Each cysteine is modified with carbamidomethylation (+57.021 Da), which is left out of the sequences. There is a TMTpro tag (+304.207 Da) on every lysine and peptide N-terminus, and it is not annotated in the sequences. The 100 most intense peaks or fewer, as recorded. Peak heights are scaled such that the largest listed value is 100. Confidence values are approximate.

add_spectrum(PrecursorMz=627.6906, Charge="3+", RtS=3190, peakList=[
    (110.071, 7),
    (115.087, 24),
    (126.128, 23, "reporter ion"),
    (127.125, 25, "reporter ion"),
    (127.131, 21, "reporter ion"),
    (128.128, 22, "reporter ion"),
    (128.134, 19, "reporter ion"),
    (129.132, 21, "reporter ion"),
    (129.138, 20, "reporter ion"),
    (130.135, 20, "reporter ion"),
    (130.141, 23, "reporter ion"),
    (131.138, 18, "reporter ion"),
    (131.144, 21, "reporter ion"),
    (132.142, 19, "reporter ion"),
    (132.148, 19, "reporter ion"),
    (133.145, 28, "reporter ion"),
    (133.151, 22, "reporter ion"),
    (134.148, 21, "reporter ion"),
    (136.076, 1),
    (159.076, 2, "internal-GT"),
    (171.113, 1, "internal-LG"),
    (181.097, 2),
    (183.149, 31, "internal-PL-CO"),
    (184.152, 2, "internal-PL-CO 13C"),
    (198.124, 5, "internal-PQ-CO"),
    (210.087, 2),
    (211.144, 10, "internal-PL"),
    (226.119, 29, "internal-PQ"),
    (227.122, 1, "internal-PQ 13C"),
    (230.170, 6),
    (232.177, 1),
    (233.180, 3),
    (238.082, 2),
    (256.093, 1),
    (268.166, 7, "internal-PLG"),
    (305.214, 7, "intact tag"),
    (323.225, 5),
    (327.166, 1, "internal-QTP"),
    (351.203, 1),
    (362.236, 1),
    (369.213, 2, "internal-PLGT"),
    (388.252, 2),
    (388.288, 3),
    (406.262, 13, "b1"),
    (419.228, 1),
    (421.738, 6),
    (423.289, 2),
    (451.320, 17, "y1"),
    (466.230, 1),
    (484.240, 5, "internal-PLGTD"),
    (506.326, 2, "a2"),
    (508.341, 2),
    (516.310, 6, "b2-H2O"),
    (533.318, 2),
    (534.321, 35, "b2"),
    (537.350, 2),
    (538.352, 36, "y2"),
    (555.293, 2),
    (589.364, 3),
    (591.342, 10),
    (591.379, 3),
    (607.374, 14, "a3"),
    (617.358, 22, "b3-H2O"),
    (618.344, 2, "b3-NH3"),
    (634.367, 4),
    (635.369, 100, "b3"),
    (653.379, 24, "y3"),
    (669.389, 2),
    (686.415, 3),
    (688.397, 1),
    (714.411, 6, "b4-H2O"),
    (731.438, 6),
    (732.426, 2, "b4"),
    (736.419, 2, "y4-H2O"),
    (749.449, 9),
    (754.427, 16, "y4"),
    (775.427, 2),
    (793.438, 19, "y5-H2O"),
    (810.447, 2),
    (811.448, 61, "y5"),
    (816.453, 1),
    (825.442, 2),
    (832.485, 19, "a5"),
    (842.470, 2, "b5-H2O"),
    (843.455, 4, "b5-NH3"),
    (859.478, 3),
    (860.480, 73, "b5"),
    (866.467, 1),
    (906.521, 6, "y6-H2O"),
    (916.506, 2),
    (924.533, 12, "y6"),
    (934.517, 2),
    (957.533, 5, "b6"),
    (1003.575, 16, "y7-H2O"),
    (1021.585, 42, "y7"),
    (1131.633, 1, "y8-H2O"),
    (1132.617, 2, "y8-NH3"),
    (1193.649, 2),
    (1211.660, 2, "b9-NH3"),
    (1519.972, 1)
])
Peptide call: TQTPQPLGTDSK
P(correct): 0.99
PTMs: only the fixed ones | Molecular formula: C69[13C]14H139N17[15N]4O27 | Calculated mass: 1880.0500 Da | Precursor mass error: -0.0 ppm | Explained intensity: 88% | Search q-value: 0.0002 | Measured neutral mass: 1880.050 Da | Stretches of unproven order: none

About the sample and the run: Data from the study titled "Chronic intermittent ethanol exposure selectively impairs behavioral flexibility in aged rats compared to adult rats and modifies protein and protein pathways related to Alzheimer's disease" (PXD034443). Origin (species): Rattus norvegicus. Sample details: material: hippocampus; time: young adult (8 weeks old at start); tmt mix: ethanol gavage and water gavage rats; fraction: 1. The peptides come from proteins digested with trypsin. Instrument for these spectra: Q Exactive HF.